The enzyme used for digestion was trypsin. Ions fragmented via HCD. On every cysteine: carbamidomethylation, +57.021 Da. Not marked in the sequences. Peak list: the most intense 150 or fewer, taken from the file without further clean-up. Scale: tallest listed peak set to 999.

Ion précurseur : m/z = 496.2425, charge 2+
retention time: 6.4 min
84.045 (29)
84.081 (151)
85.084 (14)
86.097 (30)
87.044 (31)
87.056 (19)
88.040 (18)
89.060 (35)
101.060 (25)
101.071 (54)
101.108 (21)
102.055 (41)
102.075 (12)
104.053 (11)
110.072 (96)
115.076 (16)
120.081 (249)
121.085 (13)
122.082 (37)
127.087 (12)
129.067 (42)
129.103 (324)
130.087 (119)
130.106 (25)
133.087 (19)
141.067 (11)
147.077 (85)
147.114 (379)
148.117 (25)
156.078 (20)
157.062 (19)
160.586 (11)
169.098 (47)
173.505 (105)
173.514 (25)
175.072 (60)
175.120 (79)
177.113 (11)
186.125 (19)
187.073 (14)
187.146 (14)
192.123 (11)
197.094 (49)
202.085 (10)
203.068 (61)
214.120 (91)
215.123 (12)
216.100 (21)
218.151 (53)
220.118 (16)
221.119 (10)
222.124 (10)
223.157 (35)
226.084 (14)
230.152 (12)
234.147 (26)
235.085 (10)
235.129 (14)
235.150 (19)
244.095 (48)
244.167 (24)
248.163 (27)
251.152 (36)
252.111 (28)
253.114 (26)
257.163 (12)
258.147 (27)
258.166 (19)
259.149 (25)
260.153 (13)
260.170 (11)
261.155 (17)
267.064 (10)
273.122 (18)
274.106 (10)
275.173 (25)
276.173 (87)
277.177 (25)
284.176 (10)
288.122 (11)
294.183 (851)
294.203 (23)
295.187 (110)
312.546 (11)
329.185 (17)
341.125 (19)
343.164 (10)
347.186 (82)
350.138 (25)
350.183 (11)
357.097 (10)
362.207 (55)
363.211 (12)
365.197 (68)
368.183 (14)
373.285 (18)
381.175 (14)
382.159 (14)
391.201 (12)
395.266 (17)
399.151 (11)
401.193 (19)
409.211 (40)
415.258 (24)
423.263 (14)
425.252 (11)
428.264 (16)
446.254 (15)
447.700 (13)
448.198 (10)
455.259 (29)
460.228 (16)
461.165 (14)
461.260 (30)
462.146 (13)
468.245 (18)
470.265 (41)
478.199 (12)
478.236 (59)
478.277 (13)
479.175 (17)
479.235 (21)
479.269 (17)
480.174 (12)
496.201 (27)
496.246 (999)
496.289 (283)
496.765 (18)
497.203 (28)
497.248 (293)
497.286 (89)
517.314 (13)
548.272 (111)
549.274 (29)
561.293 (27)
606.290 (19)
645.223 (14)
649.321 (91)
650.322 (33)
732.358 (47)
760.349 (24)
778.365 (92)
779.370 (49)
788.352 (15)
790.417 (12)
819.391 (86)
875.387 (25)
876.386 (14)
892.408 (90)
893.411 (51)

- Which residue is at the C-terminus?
  K, that is, lysine.

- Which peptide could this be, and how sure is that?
  1) VNETGESQK 99%

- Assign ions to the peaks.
  84.045  imm. E-H2O
84.081  imm. K-NH3
85.084  imm. K-NH3 M+1
87.056  imm. N
101.071  imm. Q
101.108  imm. K
102.055  imm. E
102.075  imm. Q M+1
129.103  y1-H2O
130.087  y1-NH3
130.106  y1-H2O M+1
147.114  y1
148.117  y1 M+1
186.125  a2
197.094  b2-NH3
214.120  b2
215.123  b2 M+1
257.163  y2-H2O
258.147  y2-NH3
274.106  internal GES
275.173  y2
288.122  internal ETG
343.164  b3
362.207  y3
363.211  y3 M+1
381.175  y7-NH3^2
548.272  y5
549.274  y5 M+1
649.321  y6
650.322  y6 M+1
760.349  y7-H2O
778.365  y7
779.370  y7 M+1
875.387  y8-NH3
876.386  y8-NH3 M+1
892.408  y8
893.411  y8 M+1

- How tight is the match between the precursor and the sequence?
  The expected m/z is 496.2382, making the error +8.7 ppm.

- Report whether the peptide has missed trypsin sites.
  Zero missed sites.